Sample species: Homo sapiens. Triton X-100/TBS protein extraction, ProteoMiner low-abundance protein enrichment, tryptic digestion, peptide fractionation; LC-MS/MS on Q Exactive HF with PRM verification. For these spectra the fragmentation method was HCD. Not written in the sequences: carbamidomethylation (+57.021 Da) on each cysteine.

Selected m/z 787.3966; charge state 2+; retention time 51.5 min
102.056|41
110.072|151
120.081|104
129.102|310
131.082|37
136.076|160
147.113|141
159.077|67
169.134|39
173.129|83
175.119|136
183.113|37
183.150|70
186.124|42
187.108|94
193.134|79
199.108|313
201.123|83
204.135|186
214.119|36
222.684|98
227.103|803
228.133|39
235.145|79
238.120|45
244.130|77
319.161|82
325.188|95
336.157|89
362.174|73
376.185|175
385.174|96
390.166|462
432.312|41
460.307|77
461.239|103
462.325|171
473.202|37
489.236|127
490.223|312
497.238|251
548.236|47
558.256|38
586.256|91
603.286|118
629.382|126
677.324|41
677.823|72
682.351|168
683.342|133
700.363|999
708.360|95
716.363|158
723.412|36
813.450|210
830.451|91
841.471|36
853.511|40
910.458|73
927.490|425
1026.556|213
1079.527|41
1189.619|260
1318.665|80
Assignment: ASPEYVNLPINGN[Deamidated]GK [secure]
Mods: deamidation on N13
Formula: C69H108N18O24
Monoisotopic mass: 1572.7784 Da
Mass error: +0.2 ppm
Protein: Glutathione S-transferase P (GSTP1, P09211)
Location: 195-209
Organism: Homo sapiens
Neutral mass: 1572.779 Da
Order not fixed by the main ion series: A1-S2, P9-I10
Explained peaks:
ion	m/z
y1 +K	147.11
y2 +G	204.14
y3 +N[Deamidated]	319.16
y4 +G	376.19
y5 +N	490.22
y7 +PI	700.36
y8 +L	813.45
y9 +N	927.49
y10 +V	1026.56
y11 +Y	1189.62
y12 +E	1318.67
y13^2+ +P	708.36
b2 +AS	159.08
b4 +PE	385.17
b5 +Y	548.24
y1-H2O	129.10
y2-H2O	186.12
y2-NH3	187.11
y5-NH3	473.20
y7-NH3	683.34
y9-NH3	910.46
b3-H2O	238.12
a2	131.08
a3	228.13
int. PE-CO	199.11
int. VN	214.12
int. PE	227.10
int. NLP	325.19
int. PEY	390.17
int. PEYV	489.24
int. PINGN[Deamidated]	497.24
int. PEYVNL	716.36
immonium E	102.06
immonium Y	136.08